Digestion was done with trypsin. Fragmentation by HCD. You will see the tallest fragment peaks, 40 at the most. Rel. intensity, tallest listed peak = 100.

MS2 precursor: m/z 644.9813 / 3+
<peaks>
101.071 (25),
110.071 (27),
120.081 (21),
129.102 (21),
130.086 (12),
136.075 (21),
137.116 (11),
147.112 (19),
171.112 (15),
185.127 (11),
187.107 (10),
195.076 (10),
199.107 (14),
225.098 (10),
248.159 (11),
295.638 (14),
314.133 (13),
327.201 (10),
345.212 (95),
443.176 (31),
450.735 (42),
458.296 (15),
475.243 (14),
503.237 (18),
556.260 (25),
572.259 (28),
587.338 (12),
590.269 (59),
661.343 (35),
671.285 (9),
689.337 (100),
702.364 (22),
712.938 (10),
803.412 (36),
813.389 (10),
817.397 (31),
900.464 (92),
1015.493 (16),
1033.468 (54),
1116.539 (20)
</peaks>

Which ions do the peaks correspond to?
immonium Q 101.071; y1-H2O 129.102; y1-NH3 130.086; y1 147.112; int. PT-CO 171.112; int. VS 187.107; int. PT 199.107; y2 248.159; b5++ 295.638; int. TDP 314.133; y3-H2O 327.201; y3 345.212; int. PTDE 443.176; y8++ 450.735; y4 458.296; a4 475.243; b4 503.237; int. PTDEI 556.260; b5-H2O 572.259; y5 587.338; b5 590.269; a6 661.343; b6 689.337; y6 702.364; y7 803.412; b7 817.397; y8 900.464; y9 1015.493; b9 1033.468; y10 1116.539

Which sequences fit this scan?
SRC[Carbamidomethyl]VSVQTDPTDEIPTK
Match probability: 99%

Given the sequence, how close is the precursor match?
The mass error is -2.0 ppm, as the calculated m/z is 644.9826.

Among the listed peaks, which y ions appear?
y1, y2, y3, y4, y5, y6, y7, y8, y9 and y10.

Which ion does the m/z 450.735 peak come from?
At m/z 450.735 the ion is y8++, which denotes the last 8 residues (PTDEIPTK), charge 2+.

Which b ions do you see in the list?
b4, b5, b6, b7 and b9.